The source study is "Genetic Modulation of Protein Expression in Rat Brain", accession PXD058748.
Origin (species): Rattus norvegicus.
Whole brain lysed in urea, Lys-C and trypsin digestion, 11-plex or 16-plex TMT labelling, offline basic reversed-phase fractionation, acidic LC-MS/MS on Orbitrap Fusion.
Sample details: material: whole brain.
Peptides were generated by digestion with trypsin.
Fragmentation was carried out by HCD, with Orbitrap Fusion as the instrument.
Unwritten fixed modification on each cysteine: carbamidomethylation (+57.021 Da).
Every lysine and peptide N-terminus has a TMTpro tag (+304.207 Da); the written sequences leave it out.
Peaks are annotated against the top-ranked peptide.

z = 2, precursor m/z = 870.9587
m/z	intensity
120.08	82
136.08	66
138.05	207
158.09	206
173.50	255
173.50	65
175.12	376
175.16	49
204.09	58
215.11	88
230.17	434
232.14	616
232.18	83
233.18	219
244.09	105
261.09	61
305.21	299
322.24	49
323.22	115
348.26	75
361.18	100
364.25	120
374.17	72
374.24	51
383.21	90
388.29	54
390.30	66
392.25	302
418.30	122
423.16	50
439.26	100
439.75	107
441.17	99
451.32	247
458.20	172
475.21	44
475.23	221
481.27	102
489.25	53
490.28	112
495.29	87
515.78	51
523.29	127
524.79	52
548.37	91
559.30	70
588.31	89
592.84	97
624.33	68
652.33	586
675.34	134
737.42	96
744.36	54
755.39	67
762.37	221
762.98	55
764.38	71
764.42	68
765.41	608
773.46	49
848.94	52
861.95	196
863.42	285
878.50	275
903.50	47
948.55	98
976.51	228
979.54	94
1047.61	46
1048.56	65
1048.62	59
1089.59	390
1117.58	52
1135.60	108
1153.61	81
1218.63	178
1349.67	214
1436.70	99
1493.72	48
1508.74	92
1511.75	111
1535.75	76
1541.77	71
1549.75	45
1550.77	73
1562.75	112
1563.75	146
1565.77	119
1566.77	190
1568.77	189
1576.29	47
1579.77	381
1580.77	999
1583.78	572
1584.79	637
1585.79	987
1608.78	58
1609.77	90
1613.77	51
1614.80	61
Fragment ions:
* 175.12 = y1 +R
* 232.14 = y2 +G
* 361.18 = y3 +E
* 475.23 = y4 +N
* 588.31 = y5 +L
* 675.34 = y6 +S
* 762.37 = y7 +S
* 863.42 = y8 +T
* 976.51 = y9 +L
* 1089.59 = y10 +L
* 1218.63 = y11 +E
* 1349.67 = y12 +M
* 392.25 = b1 +S
* 523.29 = b2 +M
* 652.33 = b3 +E
* 765.41 = b4 +L
* 878.50 = b5 +L
* 979.54 = b6 +T
* 1153.61 = b8 +SS
* 158.09 = y1-NH3
* 215.11 = y2-NH3
* 458.20 = y4-NH3
* 744.36 = y7-H2O
* 1048.56 = b7-H2O
* 1135.60 = b8-H2O
* 364.25 = a1
* 495.29 = a2
* 624.33 = a3
* 737.42 = a4
* 861.95 = parent-H2O²⁺
* 244.09 = NE internal
* 261.09 = ME internal
* 374.17 = MEL internal
* 305.21 = tag ion
Peptide candidates:
  SMELLTSSLNEGR (0.99)
PTMs: only the fixed ones; Mass error: -1.1 ppm; Matched intensity: 43%; Source protein: Elongation factor-like GTPase 1 (Efl1, A6JCK4); Observed mass: 1739.903 Da